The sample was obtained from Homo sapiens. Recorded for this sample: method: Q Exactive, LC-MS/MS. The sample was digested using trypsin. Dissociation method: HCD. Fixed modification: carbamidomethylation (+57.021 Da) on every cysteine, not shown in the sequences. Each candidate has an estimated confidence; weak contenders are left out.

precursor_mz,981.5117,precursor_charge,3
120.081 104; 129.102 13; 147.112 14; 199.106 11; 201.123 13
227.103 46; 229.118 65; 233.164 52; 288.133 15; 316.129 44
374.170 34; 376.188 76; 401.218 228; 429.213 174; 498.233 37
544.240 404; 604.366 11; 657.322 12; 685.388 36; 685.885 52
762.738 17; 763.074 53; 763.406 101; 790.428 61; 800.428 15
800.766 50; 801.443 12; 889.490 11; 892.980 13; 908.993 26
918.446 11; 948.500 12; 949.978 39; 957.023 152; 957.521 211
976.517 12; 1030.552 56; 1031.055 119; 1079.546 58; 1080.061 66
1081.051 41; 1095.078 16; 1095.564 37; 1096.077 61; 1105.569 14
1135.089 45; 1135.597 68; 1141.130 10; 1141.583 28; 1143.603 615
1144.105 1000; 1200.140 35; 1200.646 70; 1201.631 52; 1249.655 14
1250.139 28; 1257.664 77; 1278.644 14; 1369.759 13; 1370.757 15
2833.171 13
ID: (-17.03)-QGFIDLPEFPFGLEPRVATRWDIQK
Conf.: good
Chemical formula: C139H204N34O37
Theoretical neutral mass: 2941.5127 Da
Error: +0.2 ppm
Explained intensity: 77%
Protein's organism: Homo sapiens
Order not shown by the fragments: Q1-F3, P10-E14, P15-Q24
Peak annotations:
y19^2 13C 1144.11
y19^2 1143.60
b5 544.24
a4 401.22
y16^2 13C 957.52
b4 429.21
y16^2 957.02
y17^2 13C 1031.06
imm. F 120.08
y21^2 1257.66
internal-FID 376.19
y20^2 13C 1200.65
y19-17^2 13C 1135.60
y17^2 1030.55
y11^2 13C 685.89
y19-17^2 1135.09
b3 316.13
y11^2 685.39
y20^2 1200.14
internal-PEF 374.17
y18^2 1095.08
a3 288.13
y11 13C 1370.76
y1 147.11
y11 1369.76
y1-18 129.10
b6 657.32
y16-17^2 948.50